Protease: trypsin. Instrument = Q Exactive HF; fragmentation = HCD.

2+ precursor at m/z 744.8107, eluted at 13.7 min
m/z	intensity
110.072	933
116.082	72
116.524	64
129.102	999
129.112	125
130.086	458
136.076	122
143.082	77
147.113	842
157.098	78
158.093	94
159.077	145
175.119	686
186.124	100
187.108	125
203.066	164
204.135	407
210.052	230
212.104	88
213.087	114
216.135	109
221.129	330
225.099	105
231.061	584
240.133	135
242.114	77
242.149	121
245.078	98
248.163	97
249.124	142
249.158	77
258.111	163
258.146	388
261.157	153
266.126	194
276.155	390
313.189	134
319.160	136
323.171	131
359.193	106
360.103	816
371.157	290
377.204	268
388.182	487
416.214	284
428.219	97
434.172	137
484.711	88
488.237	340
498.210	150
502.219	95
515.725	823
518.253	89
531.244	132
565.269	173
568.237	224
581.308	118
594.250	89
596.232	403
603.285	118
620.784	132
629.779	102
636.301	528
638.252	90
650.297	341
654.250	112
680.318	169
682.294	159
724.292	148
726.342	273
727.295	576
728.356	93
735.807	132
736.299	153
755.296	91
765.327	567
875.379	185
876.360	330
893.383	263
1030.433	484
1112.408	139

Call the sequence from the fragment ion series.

For the precursor at m/z 744.8107 in charge state 2+, the neutral mass is 1487.607 Da.

Here is the y series, read from the C-terminus and starting from water plus a proton (19.018):
y1 147.113: +128.095 = K
y2 276.155: +129.042 = E
y3 377.204: +101.049 = T
y? 650.297: +273.093 = a mass that would fit S + W
y? 765.327: +115.030 = possibly D
y? 893.383: +128.056 = Q
y? 1030.433: +137.050 = H
From: last y ion; to: whole peptide (MH+); difference: 458.18 = an unassigned stretch

b series, N-terminal end first, starting from the mass of a proton (1.007):
b2 231.061: +230.054 = possibly D + D
b3 360.103: +129.042 = E
b5 596.232: +236.129 = a mass that would fit H + V
b6 724.292: +128.060 = Q
b? 1112.408: +388.116 = an unassigned stretch
Final b -> MH+ less water: 358.20 = an unassigned stretch

The complement of y 1030.433 lies 99.09 from b 360.103: V

Combined: [230.054]EVHQ[115.030][273.093]TEK. These steps give only the mass of each gap.

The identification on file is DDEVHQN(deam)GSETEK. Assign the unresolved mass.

- DD: calculated 230.054, observed 230.054
- N(deam): calculated 115.027, observed 115.030
- GSE: calculated 273.096, observed 273.093
Total: 1487.601 Da calculated, 1487.607 Da from the precursor.

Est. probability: 98%
Peak identities: 129.102 = y1-H2O, 110.072 = imm H, 147.113 = y1, 515.725 = y9++, 360.103 = b3, 231.061 = b2, 765.327 = y7, 1030.433 = y9, 130.086 = y1-NH3, 596.232 = b5, 276.155 = y2, 258.146 = y2-H2O, 650.297 = y6, 488.237 = y4-H2O, 876.360 = y8-NH3, 377.204 = y3, 893.383 = y8, 568.237 = a5, 266.126 = internal HQ, 875.379 = y8-H2O, 203.066 = a2, 736.299 = p-NH3++, 724.292 = b6, 1112.408 = b10, 735.807 = p-H2O++, 359.193 = y3-H2O, 629.779 = y11++, 245.078 = internal DE